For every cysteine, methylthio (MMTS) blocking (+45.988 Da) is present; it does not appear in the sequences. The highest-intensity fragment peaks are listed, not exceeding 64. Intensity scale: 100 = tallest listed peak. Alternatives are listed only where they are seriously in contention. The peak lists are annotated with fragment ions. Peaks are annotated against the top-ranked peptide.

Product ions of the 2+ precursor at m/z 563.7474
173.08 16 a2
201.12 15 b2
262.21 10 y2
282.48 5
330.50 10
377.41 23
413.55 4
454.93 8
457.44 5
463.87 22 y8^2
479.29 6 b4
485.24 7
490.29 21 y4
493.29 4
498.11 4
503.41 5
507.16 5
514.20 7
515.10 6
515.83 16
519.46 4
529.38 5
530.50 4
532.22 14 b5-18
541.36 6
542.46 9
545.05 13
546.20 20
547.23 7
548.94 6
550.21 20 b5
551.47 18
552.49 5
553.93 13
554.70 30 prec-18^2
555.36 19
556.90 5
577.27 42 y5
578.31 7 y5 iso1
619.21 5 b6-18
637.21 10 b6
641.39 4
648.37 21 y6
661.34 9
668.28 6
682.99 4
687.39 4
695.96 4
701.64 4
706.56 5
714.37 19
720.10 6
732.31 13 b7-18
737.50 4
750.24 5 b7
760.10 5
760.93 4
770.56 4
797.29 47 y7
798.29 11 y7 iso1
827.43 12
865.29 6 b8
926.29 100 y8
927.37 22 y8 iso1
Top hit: SIECASIDSR (confidence 99%)
PTMs: only the fixed ones | Molecular formula: C43H75N13O18S2 | Precursor error: +0.7 ppm | Matched intensity: 57% | Protein: Nidogen (BEMITA_LOCUS7018, A0A9P0ABW9) | Protein's organism: Bemisia tabaci

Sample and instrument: Taxon: Bemisia tabaci. Experimental condition: material: whole adult insects; medium: cotton seedlings. The digestion used trypsin. Data acquired on LTQ Orbitrap Velos. Low-resolution MS/MS; allow 0.5 m/z on fragment masses.